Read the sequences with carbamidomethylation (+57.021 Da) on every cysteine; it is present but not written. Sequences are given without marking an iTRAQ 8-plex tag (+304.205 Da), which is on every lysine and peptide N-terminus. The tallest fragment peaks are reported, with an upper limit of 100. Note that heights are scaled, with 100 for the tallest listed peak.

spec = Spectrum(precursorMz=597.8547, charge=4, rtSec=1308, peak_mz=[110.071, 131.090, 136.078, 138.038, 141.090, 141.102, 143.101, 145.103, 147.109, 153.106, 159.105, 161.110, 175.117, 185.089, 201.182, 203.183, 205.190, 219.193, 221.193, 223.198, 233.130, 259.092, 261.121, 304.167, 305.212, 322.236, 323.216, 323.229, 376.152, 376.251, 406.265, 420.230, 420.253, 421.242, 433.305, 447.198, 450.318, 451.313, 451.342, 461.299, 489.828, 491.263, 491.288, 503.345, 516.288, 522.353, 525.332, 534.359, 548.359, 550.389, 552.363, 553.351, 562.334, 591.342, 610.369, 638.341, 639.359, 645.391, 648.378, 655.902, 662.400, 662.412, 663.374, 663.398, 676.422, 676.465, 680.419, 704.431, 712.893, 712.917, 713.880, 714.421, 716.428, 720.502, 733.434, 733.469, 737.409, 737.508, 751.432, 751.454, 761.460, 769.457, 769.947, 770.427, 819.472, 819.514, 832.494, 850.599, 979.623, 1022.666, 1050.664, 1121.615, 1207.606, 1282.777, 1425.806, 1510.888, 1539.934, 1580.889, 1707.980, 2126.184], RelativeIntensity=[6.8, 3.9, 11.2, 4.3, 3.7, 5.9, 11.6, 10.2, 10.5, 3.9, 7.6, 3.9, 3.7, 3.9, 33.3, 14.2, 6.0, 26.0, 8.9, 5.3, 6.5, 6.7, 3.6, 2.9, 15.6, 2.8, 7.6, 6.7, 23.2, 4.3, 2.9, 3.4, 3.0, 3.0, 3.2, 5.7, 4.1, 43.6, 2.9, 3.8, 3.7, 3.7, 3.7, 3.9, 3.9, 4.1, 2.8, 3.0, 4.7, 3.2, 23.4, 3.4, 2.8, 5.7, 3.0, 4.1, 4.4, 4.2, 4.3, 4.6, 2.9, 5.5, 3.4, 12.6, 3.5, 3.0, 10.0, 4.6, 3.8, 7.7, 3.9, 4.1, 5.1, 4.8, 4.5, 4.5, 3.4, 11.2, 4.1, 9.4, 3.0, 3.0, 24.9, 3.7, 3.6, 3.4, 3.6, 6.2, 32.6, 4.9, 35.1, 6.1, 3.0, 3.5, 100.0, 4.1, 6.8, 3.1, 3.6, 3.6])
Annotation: [(451.313, "y1+ +K"), (552.363, "y2+ +T"), (680.419, "y3+ +Q"), (751.454, "y4+ +A"), (737.508, "b1+ +K"), (850.599, "b2+ +I"), (979.623, "b3+ +E"), (1050.664, "b4+ +A"), (655.902, "b6++ +PY"), (1425.806, "b7+ +D"), (769.947, "b8++ +L"), (819.472, "b9++ +V"), (433.305, "y1-H2O+"), (534.359, "y2-H2O+"), (662.412, "y3-H2O+"), (663.398, "y3-NH3+"), (733.434, "y4-H2O+"), (1022.666, "a4+"), (261.121, "int(PY)"), (136.078, "imm. Y"), (305.212, "whole tag")]
Likeliest peptide: KIEAPYDLVAQTK
Confidence in the match: 99%
Other possibilities: none
Molecular formula: C88[13C]21H182N25[15N]3O30
Share of listed intensity explained: 46%
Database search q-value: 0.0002
Order not shown by the fragments: P5-Y6

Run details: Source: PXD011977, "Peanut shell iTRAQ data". The sample comes from Arachis hypogaea. Experimental condition: run type: fraction series; material: shell; extract: high-pH reversed-phase peptide fraction; itraq channels: mixed treatment conditions. The proteins were cleaved with trypsin. Analysis was carried out on TripleTOF 5600.